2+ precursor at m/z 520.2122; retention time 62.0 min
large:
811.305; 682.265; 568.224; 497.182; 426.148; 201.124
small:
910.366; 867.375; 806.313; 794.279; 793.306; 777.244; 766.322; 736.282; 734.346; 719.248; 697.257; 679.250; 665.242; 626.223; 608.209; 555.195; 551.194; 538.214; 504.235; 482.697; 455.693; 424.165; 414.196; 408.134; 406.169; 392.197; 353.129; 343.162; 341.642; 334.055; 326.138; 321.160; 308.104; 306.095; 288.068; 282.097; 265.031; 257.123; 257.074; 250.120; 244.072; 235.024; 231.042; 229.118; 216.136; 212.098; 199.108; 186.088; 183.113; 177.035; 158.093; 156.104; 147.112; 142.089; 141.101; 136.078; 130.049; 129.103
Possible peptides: {"DLNAAC(gsh)K": 0.85}
Modified residues: glutathionylation on C6
Formula: C39H66N12O17S2
Monoisotopic mass: 1038.4110 Da
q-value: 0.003
Stretches of unproven order: D1-L2
Labelled peaks: y1+ +K 147.112, y2+ +C(gsh) 555.195, y3+ +A 626.223, y4+ +A 697.257, y5+ +N 811.305, b2+ +DL 229.118, b3+ +N 343.162, b4+ +A 414.196, y1-H2O+ 129.103, y4-H2O+ 679.250, y5-NH3+ 794.279, b3-NH3+ 326.138, a2+ 201.124, int(NAA) 257.123

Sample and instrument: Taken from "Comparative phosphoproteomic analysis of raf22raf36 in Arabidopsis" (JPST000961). The sample comes from Arabidopsis thaliana. The digesting enzyme was trypsin. Spectra from TripleTOF 5600.